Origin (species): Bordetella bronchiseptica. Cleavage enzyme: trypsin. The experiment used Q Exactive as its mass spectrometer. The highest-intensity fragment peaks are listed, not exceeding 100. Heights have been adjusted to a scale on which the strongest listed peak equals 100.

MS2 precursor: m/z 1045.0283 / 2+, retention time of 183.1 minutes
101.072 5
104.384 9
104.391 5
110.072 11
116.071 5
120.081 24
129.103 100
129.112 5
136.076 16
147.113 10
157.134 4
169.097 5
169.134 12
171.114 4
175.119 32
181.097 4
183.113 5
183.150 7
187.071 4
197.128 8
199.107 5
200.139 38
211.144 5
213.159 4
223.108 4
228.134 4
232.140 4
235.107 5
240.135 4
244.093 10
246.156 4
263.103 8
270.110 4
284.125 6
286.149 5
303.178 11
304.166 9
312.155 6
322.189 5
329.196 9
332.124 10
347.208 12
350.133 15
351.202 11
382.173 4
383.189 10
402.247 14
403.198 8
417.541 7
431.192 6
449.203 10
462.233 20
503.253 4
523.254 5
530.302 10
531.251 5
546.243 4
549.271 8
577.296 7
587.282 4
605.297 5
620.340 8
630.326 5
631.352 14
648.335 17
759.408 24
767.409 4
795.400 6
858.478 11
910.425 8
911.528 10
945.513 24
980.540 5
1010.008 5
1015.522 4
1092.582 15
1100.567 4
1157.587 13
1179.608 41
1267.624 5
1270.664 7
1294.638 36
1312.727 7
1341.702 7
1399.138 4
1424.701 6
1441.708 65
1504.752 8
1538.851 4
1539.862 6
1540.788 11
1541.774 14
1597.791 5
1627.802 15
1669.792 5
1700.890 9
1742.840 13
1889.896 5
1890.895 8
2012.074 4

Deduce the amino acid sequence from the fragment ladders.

Charge 2+ and m/z 1045.0283 put the neutral mass of the precursor at 2088.042 Da.

In the y series, reading runs from the C-terminus and begins at water plus a proton (19.018):
y1 175.119: +156.101 = R
y2 303.178: +128.059 = Q
y3 402.247: +99.069 = V
y4 530.302: +128.055 = Q
y5 631.352: +101.050 = T
y6 759.408: +128.056 = Q
y7 858.478: +99.070 = V
y8 945.513: +87.035 = S
y9 1092.582: +147.069 = F
y10 1179.608: +87.026 = S
y11 1294.638: +115.030 = D
y12 1441.708: +147.070 = F
y13 1540.788: +99.080 = V
y14 1627.802: +87.014 = S
y15 1742.840: +115.038 = D
y16 1889.896: +147.056 = F
The gap from the last y ion to the whole peptide (MH+) is 199.15, which corresponds to residues not identified by this step

b series (read from the N-terminus; start 1.007, a proton):
b2 200.139: +199.132 = a gap consistent with A + K
b3 347.208: +147.069 = F
b4 462.233: +115.025 = D
b5 549.271: +87.038 = S
b6 648.335: +99.064 = V
b7 795.400: +147.065 = F
b8 910.425: +115.025 = D

What the steps support is {199.132}FDSVFDSFSVQTQVQR; they leave the rest open.

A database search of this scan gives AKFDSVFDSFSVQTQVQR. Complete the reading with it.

AK weighs 199.132, for the gap of 199.132.
Peptide mass: 2088.028 Da (calculated).

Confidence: 0.90
Peaks accounted for: 101.072: imm. Q, 120.081: imm. F, 129.112: imm. R, 175.119: y1, 183.113: b2-NH3, 200.139: b2, 228.134: int VQ, 235.107: int SF, 263.103: int FD, 286.149: y2-NH3, 303.178: y2, 329.196: b3-H2O, 332.124: int FDS-H2O, 347.208: b3, 350.133: int FDS, 402.247: y3, 449.203: int FDSV, 462.233: b4, 530.302: y4, 531.251: b5-H2O, 549.271: b5, 620.340: a6, 630.326: b6-H2O, 631.352: y5, 648.335: b6, 759.408: y6, 767.409: a7, 795.400: b7, 858.478: y7, 910.425: b8, 945.513: y8, 1092.582: y9, 1179.608: y10, 1294.638: y11, 1441.708: y12, 1540.788: y13, 1627.802: y14, 1669.792: b15-H2O, 1742.840: y15, 1889.896: y16, 1890.895: y16 iso1
Probable co-eluting peptide: DAGM[Oxidation]PVYALGGQSPATLAEAR (2+, m/z 1046.01): 187.071: b2, 244.093: b3, 246.156: y2, 1100.567: y11, 1157.587: y12, 1700.890: y17